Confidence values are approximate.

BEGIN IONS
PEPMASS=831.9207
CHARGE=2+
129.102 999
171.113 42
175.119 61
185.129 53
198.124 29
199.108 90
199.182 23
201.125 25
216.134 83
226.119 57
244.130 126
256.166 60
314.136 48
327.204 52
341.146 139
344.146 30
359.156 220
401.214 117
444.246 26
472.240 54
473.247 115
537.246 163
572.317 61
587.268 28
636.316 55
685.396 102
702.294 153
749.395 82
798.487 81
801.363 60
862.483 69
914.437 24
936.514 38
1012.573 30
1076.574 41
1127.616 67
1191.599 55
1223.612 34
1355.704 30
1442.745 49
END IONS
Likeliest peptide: [Carbamidomethyl]-VSDIDDVILVGGM[Oxidation]TR - 75%
Observed mass: 1661.827 Da
Labelled peaks: {"a1": 129.102, "y1": 175.119, "a2": 216.134, "b2-H2O": 226.119, "b2": 244.130, "int(LVGG)": 327.204, "b3-H2O": 341.146, "int(DID)": 344.146, "b3": 359.156, "a4": 444.246, "b4": 472.240, "y5-CH4SO": 473.247, "y5": 537.246, "y6-CH4SO": 572.317, "b5": 587.268, "y6": 636.316, "y7-CH4SO": 685.396, "b6": 702.294, "y7": 749.395, "y8-CH4SO": 798.487, "b7": 801.363, "y8": 862.483, "b8": 914.437, "y10-CH4SO": 1012.573, "y10": 1076.574, "y11": 1191.599, "y14-CH4SO": 1442.745}

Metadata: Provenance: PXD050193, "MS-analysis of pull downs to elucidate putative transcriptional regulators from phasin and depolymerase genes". The sample was obtained from Cupriavidus necator H16. Peptides were produced with trypsin as the protease. Acquired on Q Exactive HF. Fragments with a clear isotope pattern were recalculated as singly charged ions.